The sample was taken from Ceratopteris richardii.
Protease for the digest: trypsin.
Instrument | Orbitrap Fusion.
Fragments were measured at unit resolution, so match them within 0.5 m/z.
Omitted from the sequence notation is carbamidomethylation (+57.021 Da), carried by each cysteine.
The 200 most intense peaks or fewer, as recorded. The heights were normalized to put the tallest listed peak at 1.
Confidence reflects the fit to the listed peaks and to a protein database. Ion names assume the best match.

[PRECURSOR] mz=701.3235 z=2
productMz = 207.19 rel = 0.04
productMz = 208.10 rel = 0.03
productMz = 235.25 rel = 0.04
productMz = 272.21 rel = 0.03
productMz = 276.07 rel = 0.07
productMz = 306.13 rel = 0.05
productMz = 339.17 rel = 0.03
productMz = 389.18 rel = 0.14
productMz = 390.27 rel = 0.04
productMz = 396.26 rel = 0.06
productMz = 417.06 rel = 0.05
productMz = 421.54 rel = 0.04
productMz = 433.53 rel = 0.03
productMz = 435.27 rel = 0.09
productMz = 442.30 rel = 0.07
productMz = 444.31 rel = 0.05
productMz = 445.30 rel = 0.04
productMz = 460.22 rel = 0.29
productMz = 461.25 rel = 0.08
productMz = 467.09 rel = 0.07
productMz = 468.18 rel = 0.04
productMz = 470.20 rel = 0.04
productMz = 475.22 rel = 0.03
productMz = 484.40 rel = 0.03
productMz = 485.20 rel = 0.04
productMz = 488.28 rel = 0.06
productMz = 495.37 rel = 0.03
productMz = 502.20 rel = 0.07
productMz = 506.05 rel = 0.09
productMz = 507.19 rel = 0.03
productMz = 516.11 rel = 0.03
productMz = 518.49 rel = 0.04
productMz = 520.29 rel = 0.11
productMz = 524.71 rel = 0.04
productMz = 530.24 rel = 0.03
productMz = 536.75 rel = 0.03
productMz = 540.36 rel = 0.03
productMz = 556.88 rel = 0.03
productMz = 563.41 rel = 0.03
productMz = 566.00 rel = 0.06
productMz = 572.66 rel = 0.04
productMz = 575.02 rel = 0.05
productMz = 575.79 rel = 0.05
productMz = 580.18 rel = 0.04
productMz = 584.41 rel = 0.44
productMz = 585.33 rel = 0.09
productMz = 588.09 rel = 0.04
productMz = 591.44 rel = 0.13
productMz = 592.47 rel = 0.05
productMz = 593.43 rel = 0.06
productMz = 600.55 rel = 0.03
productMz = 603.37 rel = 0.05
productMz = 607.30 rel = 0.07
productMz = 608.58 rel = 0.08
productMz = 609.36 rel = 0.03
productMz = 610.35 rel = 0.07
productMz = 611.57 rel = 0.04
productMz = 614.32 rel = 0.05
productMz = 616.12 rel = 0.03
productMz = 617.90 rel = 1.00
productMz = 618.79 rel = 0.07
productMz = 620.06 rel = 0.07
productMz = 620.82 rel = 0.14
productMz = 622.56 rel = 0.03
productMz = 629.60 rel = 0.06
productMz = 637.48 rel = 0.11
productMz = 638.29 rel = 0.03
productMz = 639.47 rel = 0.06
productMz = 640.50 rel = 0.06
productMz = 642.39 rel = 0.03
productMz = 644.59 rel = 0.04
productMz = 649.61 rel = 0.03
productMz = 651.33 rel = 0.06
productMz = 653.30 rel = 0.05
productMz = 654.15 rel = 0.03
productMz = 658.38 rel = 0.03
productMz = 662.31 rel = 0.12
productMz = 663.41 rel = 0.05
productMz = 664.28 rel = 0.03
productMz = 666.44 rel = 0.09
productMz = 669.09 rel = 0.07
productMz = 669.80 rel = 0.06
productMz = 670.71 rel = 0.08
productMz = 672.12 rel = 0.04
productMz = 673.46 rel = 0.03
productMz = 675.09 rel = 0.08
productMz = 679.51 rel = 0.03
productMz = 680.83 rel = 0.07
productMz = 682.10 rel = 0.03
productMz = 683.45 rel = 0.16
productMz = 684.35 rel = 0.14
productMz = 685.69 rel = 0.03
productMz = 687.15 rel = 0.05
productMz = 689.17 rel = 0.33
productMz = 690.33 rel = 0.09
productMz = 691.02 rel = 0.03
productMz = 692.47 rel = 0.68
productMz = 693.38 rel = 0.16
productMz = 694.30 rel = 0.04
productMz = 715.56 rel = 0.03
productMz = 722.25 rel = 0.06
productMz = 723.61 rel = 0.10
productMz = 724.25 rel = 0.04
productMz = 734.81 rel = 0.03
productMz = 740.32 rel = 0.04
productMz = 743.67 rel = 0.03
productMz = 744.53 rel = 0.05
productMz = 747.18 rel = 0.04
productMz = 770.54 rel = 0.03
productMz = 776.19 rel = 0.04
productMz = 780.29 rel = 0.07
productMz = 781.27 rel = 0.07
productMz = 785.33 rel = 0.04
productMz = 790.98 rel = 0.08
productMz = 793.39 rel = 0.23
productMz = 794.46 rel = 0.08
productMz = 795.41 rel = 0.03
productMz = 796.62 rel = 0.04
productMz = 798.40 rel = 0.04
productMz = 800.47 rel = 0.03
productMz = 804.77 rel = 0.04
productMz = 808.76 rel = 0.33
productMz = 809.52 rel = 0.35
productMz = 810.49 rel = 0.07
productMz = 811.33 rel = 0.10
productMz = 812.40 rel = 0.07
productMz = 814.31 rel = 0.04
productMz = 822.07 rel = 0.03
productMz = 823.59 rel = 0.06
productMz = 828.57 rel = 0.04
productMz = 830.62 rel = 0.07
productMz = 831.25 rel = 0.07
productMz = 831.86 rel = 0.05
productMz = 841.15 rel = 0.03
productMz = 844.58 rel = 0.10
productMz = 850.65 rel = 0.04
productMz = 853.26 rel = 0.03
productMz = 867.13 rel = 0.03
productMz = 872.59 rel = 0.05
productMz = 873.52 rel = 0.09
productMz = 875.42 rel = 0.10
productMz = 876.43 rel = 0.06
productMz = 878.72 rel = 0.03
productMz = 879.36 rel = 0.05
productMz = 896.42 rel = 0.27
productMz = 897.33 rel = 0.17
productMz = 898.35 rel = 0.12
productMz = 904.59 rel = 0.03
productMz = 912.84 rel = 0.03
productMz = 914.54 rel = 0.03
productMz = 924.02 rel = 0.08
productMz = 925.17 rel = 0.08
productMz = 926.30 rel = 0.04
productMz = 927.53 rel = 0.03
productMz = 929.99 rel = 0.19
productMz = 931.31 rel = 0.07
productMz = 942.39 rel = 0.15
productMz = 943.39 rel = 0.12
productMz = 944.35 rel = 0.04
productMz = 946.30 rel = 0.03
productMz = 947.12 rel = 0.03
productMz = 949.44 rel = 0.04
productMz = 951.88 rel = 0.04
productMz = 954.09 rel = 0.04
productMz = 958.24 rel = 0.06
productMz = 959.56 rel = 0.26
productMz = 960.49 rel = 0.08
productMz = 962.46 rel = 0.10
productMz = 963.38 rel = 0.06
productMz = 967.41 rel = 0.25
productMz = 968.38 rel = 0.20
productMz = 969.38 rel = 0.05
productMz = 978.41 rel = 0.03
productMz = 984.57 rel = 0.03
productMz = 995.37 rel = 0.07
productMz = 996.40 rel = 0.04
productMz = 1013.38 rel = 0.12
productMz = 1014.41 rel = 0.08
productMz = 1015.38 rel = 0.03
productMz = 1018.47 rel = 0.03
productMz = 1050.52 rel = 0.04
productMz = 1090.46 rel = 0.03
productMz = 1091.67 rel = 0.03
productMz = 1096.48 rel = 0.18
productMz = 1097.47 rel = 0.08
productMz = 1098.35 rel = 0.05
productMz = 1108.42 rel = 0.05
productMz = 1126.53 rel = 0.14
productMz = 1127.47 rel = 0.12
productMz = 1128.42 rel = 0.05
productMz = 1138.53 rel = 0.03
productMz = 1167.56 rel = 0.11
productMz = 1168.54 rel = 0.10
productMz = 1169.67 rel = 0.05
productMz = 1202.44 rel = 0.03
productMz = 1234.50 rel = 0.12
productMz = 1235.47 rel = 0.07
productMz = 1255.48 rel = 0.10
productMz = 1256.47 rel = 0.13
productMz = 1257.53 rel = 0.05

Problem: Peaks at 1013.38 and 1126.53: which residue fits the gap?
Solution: The peaks are 113.15 apart, matching leucine or isoleucine (L/I) with residue mass 113.08.

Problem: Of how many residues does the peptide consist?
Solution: Residues: 13.

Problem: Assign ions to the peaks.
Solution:
ion	m/z
y2 +EK	276.07
y3 +L	389.18
y4 +A	460.22
y5 +M	591.44
y6 +A	662.31
y7 +M[Oxidation]	809.52
y8 +S	896.42
y9 +A	967.41
y10 +E	1096.48
y11 +A	1167.56
y11(2+)	584.41
b3 +SFA	306.13
b4 +E	435.27
b7 +ASM[Oxidation]	740.32
b8 +A	811.33
b9 +M	942.39
b10 +A	1013.38
b11 +L	1126.53
b12 +E	1255.48
y4-H2O	442.30
y9-H2O	949.44
b7-H2O	722.25
b8-H2O	793.39
b10-H2O	995.37
precursor-H2O(2+)	692.47
y3 isotope	390.27
y4 isotope	461.25
y5 isotope	592.47
y6 isotope	663.41
b8-H2O isotope	794.46
y7 isotope	810.49
y8 isotope	897.33
b10-H2O isotope	996.40
b10 isotope	1014.41
y10 isotope	1097.47
b11 isotope	1127.47

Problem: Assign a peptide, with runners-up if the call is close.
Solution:
1. SFAEASM[Oxidation]AMALEK [almost certain, 99%]

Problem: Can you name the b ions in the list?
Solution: b3, b4, b7, b8, b9, b10, b11 and b12.

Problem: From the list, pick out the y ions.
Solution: y2, y3, y4, y5, y6, y7, y8, y9, y10 and y11.